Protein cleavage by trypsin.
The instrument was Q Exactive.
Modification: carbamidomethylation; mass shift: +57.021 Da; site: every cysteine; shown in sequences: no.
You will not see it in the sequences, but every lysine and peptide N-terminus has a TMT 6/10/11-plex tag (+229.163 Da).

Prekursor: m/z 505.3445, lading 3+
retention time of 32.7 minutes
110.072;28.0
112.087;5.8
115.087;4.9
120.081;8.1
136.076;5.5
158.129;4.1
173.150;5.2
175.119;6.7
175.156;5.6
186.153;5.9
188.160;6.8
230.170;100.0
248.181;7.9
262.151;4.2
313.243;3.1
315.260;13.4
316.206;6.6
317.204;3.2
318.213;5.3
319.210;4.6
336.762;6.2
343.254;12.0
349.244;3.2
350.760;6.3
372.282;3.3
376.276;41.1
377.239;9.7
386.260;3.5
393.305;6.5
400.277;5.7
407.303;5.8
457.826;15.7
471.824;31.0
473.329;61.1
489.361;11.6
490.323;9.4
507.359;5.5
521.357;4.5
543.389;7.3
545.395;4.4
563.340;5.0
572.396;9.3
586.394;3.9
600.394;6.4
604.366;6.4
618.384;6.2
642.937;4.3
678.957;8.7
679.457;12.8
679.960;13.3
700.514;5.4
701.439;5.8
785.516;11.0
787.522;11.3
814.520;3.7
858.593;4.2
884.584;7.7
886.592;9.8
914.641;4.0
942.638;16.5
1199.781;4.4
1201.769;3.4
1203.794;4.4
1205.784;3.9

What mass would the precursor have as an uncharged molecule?
Neutral mass = 3 × (m/z − 1.00728) = 1513.012 Da.

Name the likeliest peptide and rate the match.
{"IKLEVPK": 0.99}

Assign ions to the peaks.
376.276 y1 +K, 473.329 y2 +P, 572.396 y3 +V, 701.439 y4 +E, 814.520 y5 +L, 586.394 y6 2+ +K, 343.254 b1 +I, 700.514 b2 +K, 350.760 b2 2+, 407.303 b3 2+ +L, 942.638 b4 +E, 471.824 b4 2+, 521.357 b5 2+ +V, 315.260 a1, 914.641 a4, 600.394 KLE internal, 230.170 tag ion

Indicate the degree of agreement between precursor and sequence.
Using the theoretical m/z of 505.3477, one obtains an error of -6.3 ppm.

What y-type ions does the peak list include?
y1, y2, y3, y4, y5 and y6.

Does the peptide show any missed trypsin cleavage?
The sequence shows 1: after K2.